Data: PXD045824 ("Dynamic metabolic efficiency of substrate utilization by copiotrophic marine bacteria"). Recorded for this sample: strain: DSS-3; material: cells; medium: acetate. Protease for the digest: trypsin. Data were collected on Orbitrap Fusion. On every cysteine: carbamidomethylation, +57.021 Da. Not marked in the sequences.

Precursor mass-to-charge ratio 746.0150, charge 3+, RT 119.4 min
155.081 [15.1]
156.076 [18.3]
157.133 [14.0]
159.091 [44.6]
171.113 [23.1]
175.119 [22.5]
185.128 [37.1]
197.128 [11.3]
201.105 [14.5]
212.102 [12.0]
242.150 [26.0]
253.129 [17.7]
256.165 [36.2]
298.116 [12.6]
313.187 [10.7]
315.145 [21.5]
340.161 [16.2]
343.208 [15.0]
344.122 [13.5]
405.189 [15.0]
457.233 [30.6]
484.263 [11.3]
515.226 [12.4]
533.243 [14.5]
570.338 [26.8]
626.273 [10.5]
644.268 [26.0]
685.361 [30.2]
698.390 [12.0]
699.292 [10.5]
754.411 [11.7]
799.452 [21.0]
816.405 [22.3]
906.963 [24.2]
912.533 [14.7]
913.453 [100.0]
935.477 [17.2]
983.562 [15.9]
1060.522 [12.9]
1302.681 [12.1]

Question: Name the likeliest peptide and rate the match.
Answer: FAWQPGMTQEFPMDINPAR (confidence 0.99)

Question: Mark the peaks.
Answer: 155.081 internal PG | 159.091 immonium W | 175.119 y1 | 201.105 b2-H2O | 212.102 internal NP | 315.145 internal WQ | 343.208 y3 | 405.189 b3 | 457.233 y8^2 | 515.226 internal PGMTQ | 533.243 b4 | 570.338 y5 | 644.268 internal PGMTQE | 685.361 y6 | 816.405 y7 | 913.453 y8 | 1060.522 y9
Another precursor seems to contribute: LAALGPGGALDDGFALTTLTHAR (3+, m/z 746.73): 185.128 b2 | 256.165 b3 | 484.263 y4 | 698.390 y6 | 983.562 y9 | 1302.681 y12